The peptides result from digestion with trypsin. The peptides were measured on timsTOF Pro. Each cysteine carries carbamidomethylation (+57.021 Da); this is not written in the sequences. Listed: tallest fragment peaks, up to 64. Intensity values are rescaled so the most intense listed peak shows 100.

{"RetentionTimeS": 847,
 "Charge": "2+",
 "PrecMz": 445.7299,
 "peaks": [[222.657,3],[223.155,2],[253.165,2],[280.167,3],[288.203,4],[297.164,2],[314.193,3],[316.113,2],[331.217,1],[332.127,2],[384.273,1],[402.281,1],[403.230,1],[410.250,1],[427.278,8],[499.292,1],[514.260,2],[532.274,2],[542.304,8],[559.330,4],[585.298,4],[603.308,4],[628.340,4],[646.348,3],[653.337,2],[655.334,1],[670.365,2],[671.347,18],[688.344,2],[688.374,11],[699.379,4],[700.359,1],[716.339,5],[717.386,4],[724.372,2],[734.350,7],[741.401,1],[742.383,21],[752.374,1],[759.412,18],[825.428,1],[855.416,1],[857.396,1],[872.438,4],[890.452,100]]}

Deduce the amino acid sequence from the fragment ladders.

The precursor at m/z 445.7299 with charge 2+ has a neutral mass of 889.445 Da.

y series | from C-terminus | start H2O + H+ (19.018):
y2 331.217: +312.199 = perhaps R + R
y4 559.330: +228.113 = tentatively D + L/I, or E + V, or M + P, order unknown
y5 688.374: +129.044 = E
y6 759.412: +71.038 = A
Delta (MH+ - last y): 131.04 = M

b fragments, read from the N-terminus, starting with one proton (1.007):
b? 332.127: +331.120 = residues left unassigned
b? 716.339: +384.212 = residues left unassigned
(MH+ - H2O) less the final b ion: 156.10 = R

The complement of y 331.217 lies 156.10 from b 716.339: R

That gives MAE(228.113 Da)RR; these steps do not settle the rest.

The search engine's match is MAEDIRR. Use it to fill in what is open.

DI accounts for the 228.113 gap (calc. 228.111).
The peptide's calculated mass is 889.444 Da.

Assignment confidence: 99%
Peak labels: 280.167 is y4²⁺, 314.193 is y2-NH3, 316.113 is internal AED, 331.217 is y2, 332.127 is b3, 427.278 is y3-NH3, 514.260 is internal EDIR, 542.304 is y4-NH3, 559.330 is y4, 670.365 is y5-H2O, 671.347 is y5-NH3, 688.344 is a6, 688.374 is y5, 716.339 is b6, 741.401 is y6-H2O, 742.383 is y6-NH3, 759.412 is y6, 890.452 is precursor